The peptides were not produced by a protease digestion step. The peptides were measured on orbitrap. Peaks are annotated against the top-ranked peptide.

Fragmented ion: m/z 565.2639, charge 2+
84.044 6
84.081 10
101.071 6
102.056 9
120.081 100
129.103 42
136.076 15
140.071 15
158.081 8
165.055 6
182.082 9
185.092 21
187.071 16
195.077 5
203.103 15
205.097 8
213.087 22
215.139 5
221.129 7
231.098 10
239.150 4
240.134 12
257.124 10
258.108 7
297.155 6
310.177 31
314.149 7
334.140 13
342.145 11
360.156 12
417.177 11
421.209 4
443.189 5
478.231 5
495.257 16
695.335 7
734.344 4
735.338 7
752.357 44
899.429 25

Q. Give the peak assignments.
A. 182.08 -> y1 +Y | 310.18 -> y2 +K | 495.26 -> y4 +GQ | 695.34 -> y6 +EA | 752.36 -> y7 +G | 899.43 -> y8 +F | 231.10 -> b2 +ET | 421.21 -> y3-NH3 | 478.23 -> y4-NH3 | 734.34 -> y7-H2O | 735.34 -> y7-NH3 | 213.09 -> b2-H2O | 360.16 -> b3-H2O | 417.18 -> b4-H2O | 102.06 -> a1 | 203.10 -> a2 | 187.07 -> int GE | 205.10 -> int FG | 257.12 -> int AGQ | 258.11 -> int GEA | 334.14 -> int FGE | 84.04 -> imm(E-H2O) | 84.08 -> imm(K-NH3) | 101.07 -> imm(Q) | 120.08 -> imm(F) | 136.08 -> imm(Y)

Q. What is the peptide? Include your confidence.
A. ETFGEAGQKY
Certainty: 99%